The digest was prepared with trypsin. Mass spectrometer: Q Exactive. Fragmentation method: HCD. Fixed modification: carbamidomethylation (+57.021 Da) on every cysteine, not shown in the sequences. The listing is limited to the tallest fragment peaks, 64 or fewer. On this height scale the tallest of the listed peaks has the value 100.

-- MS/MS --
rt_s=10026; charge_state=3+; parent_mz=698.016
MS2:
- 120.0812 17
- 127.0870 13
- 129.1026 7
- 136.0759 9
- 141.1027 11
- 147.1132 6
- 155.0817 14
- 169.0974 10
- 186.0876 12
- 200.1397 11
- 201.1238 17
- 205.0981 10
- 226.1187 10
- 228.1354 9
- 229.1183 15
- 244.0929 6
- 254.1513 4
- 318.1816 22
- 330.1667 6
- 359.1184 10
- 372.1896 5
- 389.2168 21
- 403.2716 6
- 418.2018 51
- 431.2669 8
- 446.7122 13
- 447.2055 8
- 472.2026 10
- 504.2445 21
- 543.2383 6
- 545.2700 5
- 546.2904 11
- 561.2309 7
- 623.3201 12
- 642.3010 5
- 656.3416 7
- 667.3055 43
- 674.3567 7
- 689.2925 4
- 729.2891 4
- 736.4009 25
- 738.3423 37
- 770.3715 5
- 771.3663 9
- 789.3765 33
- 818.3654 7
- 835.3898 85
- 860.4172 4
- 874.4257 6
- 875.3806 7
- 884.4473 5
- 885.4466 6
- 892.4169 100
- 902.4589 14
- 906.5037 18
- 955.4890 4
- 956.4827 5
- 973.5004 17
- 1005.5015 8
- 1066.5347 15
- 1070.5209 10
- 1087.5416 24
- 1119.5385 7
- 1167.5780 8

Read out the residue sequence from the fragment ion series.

Precursor record: m/z 698.016 | charge 3+ | neutral mass 2091.026 Da.

y ladder, starting at 19.018 for water plus a proton, read from the C-terminus:
y1 147.1132: +128.0954 = K
y3 389.2168: +242.1036 = a gap (could be N + Q, in either order)
y4 504.2445: +115.0277 = D
y5 667.3055: +163.0610 = Y
y6 738.3423: +71.0368 = A
y7 835.3898: +97.0475 = P
y8 892.4169: +57.0271 = G
y9 1005.5015: +113.0846 = L/I
y10 1119.5385: +114.0370 = N
From the last y ion to the whole peptide (MH+): 972.49 = a gap (residues unknown)

From the N-terminus, the b series, with one proton (1.007) as its origin:
b2 205.0981: +204.0908 = a gap (could be F + G, in either order)
b3 318.1816: +113.0835 = L/I
b4 431.2669: +113.0853 = L/I
b5 546.2904: +115.0235 = D
b6 674.3567: +128.0663 = Q
b7 789.3765: +115.0198 = D
b8 902.4589: +113.0824 = L/I
b9 973.5004: +71.0415 = A
b10 1087.5416: +114.0412 = N

Sequence with mass gaps: <204.0908>LLDQDLANLGPAYD<242.1036>K. I and L are not distinguished.

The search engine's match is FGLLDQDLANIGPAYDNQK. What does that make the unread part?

Gap 204.0908 -> FG (204.090)
Gap 242.1036 -> NQ (242.102)
Total: 2091.027 Da calculated, 2091.026 Da from the precursor.

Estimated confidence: confident, 99%
Interpreted peaks: 120.0812 = imm F; 127.0870 = internal-GP-CO; 129.1026 = y1-H2O; 136.0759 = imm Y; 141.1027 = internal-PA-CO; 147.1132 = y1; 155.0817 = internal-GP; 169.0974 = internal-PA; 186.0876 = internal-AN; 200.1397 = internal-NI-CO; 201.1238 = internal-LD-CO; 205.0981 = b2; 226.1187 = internal-GPA; 228.1354 = internal-NI; 229.1183 = internal-LD; 244.0929 = internal-DQ; 318.1816 = b3; 359.1184 = internal-DQD; 372.1896 = y3-NH3; 389.2168 = y3; 403.2716 = a4; 418.2018 = y7^2; 431.2669 = b4; 446.7122 = y8^2; 472.2026 = internal-LDQD; 504.2445 = y4; 546.2904 = b5; 561.2309 = internal-PAYDN; 656.3416 = b6-H2O; 667.3055 = y5; 674.3567 = b6; 689.2925 = internal-PAYDNQ; 738.3423 = y6; 771.3663 = b7-H2O; 789.3765 = b7; 818.3654 = y7-NH3; 835.3898 = y7; 875.3806 = y8-NH3; 884.4473 = b8-H2O; 885.4466 = b8-NH3; 892.4169 = y8; 902.4589 = b8; 955.4890 = b9-H2O; 956.4827 = b9-NH3; 973.5004 = b9; 1005.5015 = y9; 1070.5209 = b10-NH3; 1087.5416 = b10; 1119.5385 = y10